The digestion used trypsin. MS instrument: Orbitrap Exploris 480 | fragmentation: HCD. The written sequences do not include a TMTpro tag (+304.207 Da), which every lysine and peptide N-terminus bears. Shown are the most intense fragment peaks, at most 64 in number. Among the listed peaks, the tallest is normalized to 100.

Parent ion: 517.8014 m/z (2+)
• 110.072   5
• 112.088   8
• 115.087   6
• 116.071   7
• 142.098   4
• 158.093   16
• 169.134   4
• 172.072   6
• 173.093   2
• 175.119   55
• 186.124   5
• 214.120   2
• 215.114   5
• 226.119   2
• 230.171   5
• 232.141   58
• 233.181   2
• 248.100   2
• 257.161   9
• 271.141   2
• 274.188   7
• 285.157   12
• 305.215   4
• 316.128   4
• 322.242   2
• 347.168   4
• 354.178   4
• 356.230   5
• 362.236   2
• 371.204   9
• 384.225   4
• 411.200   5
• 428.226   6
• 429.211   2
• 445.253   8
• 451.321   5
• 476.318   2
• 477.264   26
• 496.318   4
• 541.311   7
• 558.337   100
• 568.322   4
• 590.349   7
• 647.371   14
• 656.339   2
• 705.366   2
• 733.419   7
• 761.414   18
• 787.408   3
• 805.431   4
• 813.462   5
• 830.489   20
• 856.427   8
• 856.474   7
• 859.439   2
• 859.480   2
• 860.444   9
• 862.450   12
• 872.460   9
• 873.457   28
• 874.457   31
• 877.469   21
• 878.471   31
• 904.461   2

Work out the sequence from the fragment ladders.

Precursor neutral mass is 1033.588 Da (m/z 517.8014, charge state 2+).

We read the y series from the C-terminus, starting from water plus a proton (19.018):
y1 175.119: +156.101 = R
y2 274.188: +99.069 = V
y4 445.253: +171.065 = possibly G + N (order not shown)
y5 558.337: +113.084 = L/I
Taking the last y ion from MH+ leaves 476.26 = possibly D + G, after taking off the terminal +304.21 (order not shown)

Take a proton (1.007) as the start and read the b series from the N-terminus:
b1 362.236: +361.229 = G with the terminal +304.21
b2 477.264: +115.028 = D
b3 590.349: +113.085 = L/I
b4 647.371: +57.022 = G
b5 761.414: +114.043 = N
Subtracting water and the last b ion from MH+: 255.17 = possibly R + V (order not shown)

The peptide assignment is GDLGNVR, for which the calculated mass is 1033.584 Da. The ladders do not distinguish L from I.

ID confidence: firm
Peak assignments: 558.34 = y5; 175.12 = y1; 477.26 = b2; 761.41 = b5; 158.09 = y1-NH3; 647.37 = b4; 285.16 = internal LGN; 257.16 = y2-NH3; 371.20 = y3-NH3; 445.25 = y4; 112.09 = R-NH3 immonium; 274.19 = y2; 590.35 = b3; 541.31 = y5-NH3; 733.42 = a5; 172.07 = internal GN; 428.23 = y4-NH3; 186.12 = internal NV-CO; 384.23 = internal LGNV; 305.22 = cleaved tag; 214.12 = internal NV; 656.34 = y6-NH3; 362.24 = b1; 271.14 = internal GNV